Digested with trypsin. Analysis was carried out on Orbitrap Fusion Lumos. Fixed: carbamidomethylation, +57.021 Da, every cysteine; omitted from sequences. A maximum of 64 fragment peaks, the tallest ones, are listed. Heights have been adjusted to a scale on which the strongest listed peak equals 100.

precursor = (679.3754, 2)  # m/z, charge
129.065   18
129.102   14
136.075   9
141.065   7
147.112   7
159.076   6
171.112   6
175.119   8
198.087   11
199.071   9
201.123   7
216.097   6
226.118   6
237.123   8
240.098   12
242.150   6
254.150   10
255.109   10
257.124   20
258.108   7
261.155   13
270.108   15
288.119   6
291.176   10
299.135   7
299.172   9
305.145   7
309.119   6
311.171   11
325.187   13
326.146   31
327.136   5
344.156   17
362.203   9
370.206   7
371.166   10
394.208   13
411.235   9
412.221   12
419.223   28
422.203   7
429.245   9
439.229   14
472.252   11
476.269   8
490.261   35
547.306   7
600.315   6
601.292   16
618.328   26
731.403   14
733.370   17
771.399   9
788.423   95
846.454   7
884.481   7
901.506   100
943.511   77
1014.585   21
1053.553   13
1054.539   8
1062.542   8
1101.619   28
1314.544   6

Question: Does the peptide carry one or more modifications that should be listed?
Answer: Nope.

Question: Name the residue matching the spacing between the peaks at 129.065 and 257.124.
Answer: The separation is 128.059, consistent with glutamine (Q) at residue mass 128.059.

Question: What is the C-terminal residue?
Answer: That is lysine (K).

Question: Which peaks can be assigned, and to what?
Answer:
147.112 y1 +K
261.155 y2 +N
362.203 y3 +T
419.223 y4 +G
490.261 y5 +A
731.403 y7 +LQ
788.423 y8 +G
901.506 y9 +I
1014.585 y10 +I
1101.619 y11 +S
129.065 b2 +AG
257.124 b3 +Q
344.156 b4 +S
129.102 y1-H2O
472.252 y5-H2O
601.292 y6-NH3
771.399 y8-NH3
884.481 y9-NH3
240.098 b3-NH3
326.146 b4-H2O
439.229 b5-H2O
171.112 internal IG
198.087 internal QS-H2O
201.123 internal SI
216.097 internal QS
242.150 internal LQ
299.172 internal GLQ
370.206 internal GLQA

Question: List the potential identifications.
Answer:
  AGQSIIGLQAGTNK (0.99)
Likely interfering peptide: ASEQPLDAASLEK, charge 2, m/z 679.84; its peaks: b2 159.076, b3 288.119, y4 476.269, y5 547.306, y7 733.370, y8 846.454, y9 943.511